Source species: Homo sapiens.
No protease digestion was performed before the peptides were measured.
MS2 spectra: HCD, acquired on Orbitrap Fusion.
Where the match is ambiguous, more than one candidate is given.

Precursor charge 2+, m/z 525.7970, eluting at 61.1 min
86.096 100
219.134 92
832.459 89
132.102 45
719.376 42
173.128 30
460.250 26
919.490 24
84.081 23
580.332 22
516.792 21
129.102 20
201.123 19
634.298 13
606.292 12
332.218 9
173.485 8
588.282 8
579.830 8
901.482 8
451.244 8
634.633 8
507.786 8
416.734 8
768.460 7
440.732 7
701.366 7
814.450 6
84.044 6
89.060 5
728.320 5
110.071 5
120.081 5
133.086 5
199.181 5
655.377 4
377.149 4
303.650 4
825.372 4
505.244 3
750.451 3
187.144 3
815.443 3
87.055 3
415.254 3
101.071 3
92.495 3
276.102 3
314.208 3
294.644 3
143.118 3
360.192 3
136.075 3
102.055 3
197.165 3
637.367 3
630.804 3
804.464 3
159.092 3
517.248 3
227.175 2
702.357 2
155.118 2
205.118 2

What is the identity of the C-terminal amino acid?
L/I (leucine or isoleucine).

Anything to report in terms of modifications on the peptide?
Yes. What should be reported: oxidation on M3.

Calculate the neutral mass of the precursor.
1049.579 Da; that is (m/z − 1.00728) times 2.

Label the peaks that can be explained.
  84.04 imm(Q-NH3)
  84.08 imm(K-NH3)
  86.10 imm(L/I)
  101.07 imm(Q)
  132.10 y1
  199.18 int(LL-CO)
  201.12 y2-H2O
  219.13 y2
  227.18 int(LL)
  276.10 int(M[Oxidation]Q)
  294.64 b5-H2O++
  303.65 b5++
  314.21 y3-H2O
  332.22 y3
  360.19 b6++
  377.15 int(TM[Oxidation]Q)
  415.25 int(TLLS)
  416.73 b7++
  451.24 b8-H2O++
  460.25 b8++
  505.24 b4
  516.79 parent-H2O++
  588.28 b5-H2O
  606.29 b5
  655.38 b6-CH4SO
  701.37 b6-H2O
  719.38 b6
  768.46 b7-CH4SO
  804.46 a7
  814.45 b7-H2O
  832.46 b7
  901.48 b8-H2O
  919.49 b8

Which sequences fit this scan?
1. KTM[Oxidation]QTLLSL (confident)